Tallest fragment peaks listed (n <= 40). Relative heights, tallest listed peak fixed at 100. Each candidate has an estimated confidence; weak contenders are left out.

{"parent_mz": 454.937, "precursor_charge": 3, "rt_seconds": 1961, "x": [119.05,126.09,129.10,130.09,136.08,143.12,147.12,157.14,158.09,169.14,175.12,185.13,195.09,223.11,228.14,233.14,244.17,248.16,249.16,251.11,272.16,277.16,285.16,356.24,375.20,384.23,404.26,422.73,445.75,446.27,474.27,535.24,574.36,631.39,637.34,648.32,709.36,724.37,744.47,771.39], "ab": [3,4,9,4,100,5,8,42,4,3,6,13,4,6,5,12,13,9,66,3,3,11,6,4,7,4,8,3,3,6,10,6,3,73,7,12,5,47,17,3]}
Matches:
* GHKIEPSASLVPK	fairly high, 90%
Mods: none
Monoisotopic mass: 1361.7667 Da
Matched intensity: 6%
Backbone bonds with an ion: 4 of 12
Protein match: Alanine--tRNA ligase (alaS, A0A1D2KAI1)
Residues: 21-33
Taxon: Brochothrix thermosphacta
Precursor neutral mass: 1361.789 Da
Stretches of unproven order: G1-H2, K3-S7, A8-V11
What each peak is: 147.12 -> y1 | 244.17 -> y2 | 195.09 -> b2 | 375.20 -> b7++ | 130.09 -> y1-NH3

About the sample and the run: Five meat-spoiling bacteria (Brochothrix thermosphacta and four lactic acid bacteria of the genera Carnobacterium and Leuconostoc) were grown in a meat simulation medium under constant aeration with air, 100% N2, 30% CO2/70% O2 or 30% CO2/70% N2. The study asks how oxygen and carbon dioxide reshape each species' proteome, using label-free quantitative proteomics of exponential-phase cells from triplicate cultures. Experimental condition: material: bacterial cells; medium: meat simulation medium; time: exponential growth phase. Peptides were produced with trypsin as the protease. The instrument was Q Exactive HF-X, and the fragmentation method was HCD.